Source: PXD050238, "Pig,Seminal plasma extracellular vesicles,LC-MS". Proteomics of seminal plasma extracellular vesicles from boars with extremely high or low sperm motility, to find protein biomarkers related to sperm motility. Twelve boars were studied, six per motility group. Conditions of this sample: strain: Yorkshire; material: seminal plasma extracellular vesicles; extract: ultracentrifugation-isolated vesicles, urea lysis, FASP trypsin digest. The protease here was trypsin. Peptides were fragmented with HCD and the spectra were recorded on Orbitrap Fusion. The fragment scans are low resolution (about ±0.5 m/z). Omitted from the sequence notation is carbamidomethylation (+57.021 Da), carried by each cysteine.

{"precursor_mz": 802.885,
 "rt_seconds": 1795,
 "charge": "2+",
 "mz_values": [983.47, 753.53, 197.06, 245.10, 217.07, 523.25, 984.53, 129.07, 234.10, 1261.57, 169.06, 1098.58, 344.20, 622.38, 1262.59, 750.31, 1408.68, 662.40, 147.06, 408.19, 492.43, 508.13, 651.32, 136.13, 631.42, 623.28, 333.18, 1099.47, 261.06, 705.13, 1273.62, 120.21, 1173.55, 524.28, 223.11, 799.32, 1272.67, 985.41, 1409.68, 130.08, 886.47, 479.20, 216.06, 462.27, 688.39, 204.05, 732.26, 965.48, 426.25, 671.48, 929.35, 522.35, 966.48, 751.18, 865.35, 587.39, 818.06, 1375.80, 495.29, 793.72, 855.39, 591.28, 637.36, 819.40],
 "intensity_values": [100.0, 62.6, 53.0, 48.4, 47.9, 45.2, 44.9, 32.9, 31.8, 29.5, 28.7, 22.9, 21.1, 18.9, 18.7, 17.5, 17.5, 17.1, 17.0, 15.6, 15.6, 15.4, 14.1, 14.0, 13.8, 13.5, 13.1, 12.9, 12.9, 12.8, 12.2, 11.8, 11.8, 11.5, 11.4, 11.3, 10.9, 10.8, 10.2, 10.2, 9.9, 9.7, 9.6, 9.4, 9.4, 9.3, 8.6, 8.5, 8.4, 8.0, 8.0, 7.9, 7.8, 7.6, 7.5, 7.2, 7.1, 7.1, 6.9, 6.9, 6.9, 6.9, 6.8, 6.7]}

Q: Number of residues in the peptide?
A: Length: 14 residues.

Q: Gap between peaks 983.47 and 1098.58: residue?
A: A residue mass of 115.03, that of aspartate (D), matches the observed gap of 115.11.

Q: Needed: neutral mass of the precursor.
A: 1603.755 Da, calculated as (m/z − 1.00728) × 2.

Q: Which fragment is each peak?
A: 147.06 y1 | 234.10 y2 | 333.18 y3 | 462.27 y4 | 591.28 y5 | 662.40 y6 | 799.32 y7 | 886.47 y8 | 983.47 y9 | 492.43 y9^2 | 1098.58 y10 | 1261.57 y11 | 631.42 y11^2 | 1408.68 y12 | 753.53 y13^2 | 197.06 b2 | 344.20 b3 | 622.38 b5 | 1272.67 b11 | 129.07 y1-18 | 216.06 y2-18 | 217.07 y2-17 | 965.48 y9-18 | 169.06 a2 | 479.20 a4 | 120.21 immonium F | 136.13 immonium Y | 984.53 y9 iso1 | 1099.47 y10 iso1 | 1262.59 y11 iso1 | 1409.68 y12 iso1

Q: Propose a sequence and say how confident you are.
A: VPFYDPSHAEEVSK (99%)

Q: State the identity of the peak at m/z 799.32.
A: m/z 799.32: y7, the last 7 residues (HAEEVSK), charge 1+.

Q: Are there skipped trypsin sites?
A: No site was missed.

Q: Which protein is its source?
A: Ectonucleotide pyrophosphatase/phosphodiesterase family member 3 (ENPP3, K7GMV8), residues 544 to 557 (shared; other genes: 15).